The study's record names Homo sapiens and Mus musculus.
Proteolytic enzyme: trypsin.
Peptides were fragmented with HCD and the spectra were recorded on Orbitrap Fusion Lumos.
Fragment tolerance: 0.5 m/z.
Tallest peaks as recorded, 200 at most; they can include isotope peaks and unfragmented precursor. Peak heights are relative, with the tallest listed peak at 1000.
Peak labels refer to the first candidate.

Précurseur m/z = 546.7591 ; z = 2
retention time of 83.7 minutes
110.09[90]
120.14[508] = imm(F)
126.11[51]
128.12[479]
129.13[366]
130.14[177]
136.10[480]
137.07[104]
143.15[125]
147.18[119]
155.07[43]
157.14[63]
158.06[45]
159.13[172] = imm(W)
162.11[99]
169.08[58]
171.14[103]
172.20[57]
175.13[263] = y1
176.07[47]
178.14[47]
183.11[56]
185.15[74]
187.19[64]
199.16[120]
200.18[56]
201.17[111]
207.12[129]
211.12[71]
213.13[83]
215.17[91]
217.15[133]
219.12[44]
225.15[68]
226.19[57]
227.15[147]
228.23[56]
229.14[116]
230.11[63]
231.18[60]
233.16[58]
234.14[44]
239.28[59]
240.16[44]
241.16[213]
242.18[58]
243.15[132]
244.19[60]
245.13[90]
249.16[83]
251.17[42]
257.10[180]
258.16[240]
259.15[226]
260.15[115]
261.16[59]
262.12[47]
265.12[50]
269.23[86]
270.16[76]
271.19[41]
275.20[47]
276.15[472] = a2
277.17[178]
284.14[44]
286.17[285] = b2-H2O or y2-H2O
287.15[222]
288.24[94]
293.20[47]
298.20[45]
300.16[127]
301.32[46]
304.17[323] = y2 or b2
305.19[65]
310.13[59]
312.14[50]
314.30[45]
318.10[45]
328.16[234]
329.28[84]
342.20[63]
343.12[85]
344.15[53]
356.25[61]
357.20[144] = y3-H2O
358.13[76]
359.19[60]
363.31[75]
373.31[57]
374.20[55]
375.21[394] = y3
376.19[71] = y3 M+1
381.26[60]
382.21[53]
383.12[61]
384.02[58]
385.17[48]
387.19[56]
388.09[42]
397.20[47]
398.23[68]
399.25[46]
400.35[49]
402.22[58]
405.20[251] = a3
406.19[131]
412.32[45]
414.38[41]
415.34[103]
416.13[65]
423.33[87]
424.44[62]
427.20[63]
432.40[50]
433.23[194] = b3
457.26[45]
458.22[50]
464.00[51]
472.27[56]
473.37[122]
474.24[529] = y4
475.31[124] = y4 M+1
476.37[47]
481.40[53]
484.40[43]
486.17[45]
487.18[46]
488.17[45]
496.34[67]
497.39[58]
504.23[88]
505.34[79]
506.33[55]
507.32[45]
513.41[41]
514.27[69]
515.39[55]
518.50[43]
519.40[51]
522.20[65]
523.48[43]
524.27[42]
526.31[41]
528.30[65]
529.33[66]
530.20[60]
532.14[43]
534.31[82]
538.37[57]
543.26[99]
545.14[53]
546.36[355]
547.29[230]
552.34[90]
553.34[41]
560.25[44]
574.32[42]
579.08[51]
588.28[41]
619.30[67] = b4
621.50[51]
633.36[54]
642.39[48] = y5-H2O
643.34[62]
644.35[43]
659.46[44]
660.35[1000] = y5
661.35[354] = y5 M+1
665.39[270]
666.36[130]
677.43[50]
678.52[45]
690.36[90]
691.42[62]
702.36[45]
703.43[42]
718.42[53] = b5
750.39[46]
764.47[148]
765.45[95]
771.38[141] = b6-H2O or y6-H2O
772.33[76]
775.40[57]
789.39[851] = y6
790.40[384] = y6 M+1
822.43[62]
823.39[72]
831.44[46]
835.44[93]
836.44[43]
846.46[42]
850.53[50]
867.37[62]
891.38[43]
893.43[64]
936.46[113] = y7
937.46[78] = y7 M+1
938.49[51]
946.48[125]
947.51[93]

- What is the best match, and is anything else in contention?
  [Acetyl]-NFEWVAER (90%)

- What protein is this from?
  Bifunctional phosphoribosylaminoimidazole carboxylase/phosphoribosylaminoimidazole succinocarboxamide synthetase (PAICS, P22234, Homo sapiens), residues 248 to 255.